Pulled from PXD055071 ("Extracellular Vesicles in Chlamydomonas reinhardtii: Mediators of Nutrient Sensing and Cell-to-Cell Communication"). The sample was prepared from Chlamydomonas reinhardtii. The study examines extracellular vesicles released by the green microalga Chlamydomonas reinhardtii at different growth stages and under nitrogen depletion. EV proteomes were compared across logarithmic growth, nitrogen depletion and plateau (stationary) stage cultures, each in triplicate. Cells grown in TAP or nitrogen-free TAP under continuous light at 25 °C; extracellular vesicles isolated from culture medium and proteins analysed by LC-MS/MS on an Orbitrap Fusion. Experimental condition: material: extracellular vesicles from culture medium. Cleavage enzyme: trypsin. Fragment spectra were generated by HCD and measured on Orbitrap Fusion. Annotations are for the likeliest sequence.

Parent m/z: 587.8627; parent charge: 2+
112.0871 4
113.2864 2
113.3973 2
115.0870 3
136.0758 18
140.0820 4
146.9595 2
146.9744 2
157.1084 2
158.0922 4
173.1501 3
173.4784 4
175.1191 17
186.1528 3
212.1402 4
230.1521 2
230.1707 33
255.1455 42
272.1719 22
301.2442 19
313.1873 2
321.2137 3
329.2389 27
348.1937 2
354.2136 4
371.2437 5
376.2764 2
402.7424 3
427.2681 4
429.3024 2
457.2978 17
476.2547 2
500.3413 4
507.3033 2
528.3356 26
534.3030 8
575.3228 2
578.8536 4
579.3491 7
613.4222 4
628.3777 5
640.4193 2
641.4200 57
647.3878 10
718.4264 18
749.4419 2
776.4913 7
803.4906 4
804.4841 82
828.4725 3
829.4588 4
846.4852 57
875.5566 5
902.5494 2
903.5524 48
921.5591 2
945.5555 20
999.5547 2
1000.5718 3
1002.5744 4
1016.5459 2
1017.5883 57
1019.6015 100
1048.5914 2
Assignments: 804.4841 b(5); 641.4200 b(4); 846.4852 y(7); 903.5524 b(6); 255.1455 y(2)-NH3; 230.1707 tag ion; 329.2389 b(1); 528.3356 b(3); 272.1719 y(2); 301.2442 a(1); 718.4264 y(6); 136.0758 Y immonium; 175.1191 y(1); 457.2978 b(2); 647.3878 y(5); 534.3030 y(4); 776.4913 a(5); 579.3491 prec-NH3(2+); 875.5566 a(6); 371.2437 y(3); 829.4588 y(7)-NH3; 158.0922 y(1)-NH3; 613.4222 a(4); 578.8536 prec-H2O(2+); 500.3413 a(3); 354.2136 y(3)-NH3; 112.0871 R-NH3 immonium; 429.3024 a(2); 313.1873 QAL internal; 476.2547 QALY internal; 157.1084 y(1)-H2O; 348.1937 ALY internal
Suggested sequence: (tmt)-VQALYVPR
Match confidence: firm, 99%
PTMs: a TMT 6/10/11-plex tag on the N-terminus
Chemical formula: C52[13C]4H92N13[15N]O13
Error: +3.0 ppm
Share of listed intensity explained: 69%
Bonds covered: 7 of 7
Neutral mass: 1173.711 Da